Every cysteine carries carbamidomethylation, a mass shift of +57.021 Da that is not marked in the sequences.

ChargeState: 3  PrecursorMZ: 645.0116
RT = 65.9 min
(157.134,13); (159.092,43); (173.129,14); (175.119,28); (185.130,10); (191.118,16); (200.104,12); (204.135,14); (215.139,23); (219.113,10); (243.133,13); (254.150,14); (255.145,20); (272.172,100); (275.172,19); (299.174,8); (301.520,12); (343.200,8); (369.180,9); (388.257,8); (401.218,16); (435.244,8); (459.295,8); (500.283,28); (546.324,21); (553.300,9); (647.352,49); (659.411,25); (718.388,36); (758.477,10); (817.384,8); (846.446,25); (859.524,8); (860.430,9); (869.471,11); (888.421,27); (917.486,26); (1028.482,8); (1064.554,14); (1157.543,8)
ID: LEGSIALNAFAQAFVEPR
Posterior probability: 0.99
Modified residues: none
Formula: C88H137N23O26
Precursor mass error: +1.3 ppm
Bond coverage: 10 of 17
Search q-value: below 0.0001
From protein: Putative cytochrome P450 (cyp0831, Q70AR7)
Position in protein: 356-373
Stretches of unproven order: L1-E2, G3-A9
Labelled peaks: int. IA-CO = 157.134; y1 = 175.119; int. IA = 185.130; int. AF-CO = 191.118; int. AQ = 200.104; a2 = 215.139; int. AF = 219.113; b2 = 243.133; y2-NH3 = 255.145; y2 = 272.172; int. ALN = 299.174; b4-H2O = 369.180; y3 = 401.218; y4 = 500.283; b6-H2O = 553.300; y5 = 647.352; y6 = 718.388; y7 = 846.446; b9 = 869.471; y8 = 917.486; y9 = 1064.554

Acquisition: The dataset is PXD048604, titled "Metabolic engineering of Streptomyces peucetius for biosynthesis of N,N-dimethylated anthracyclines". The biological material was derived from Streptomyces peucetius subsp. caesius. The protease used was trypsin. Mass spectrometer: Q Exactive HF. Fragmentation method: HCD.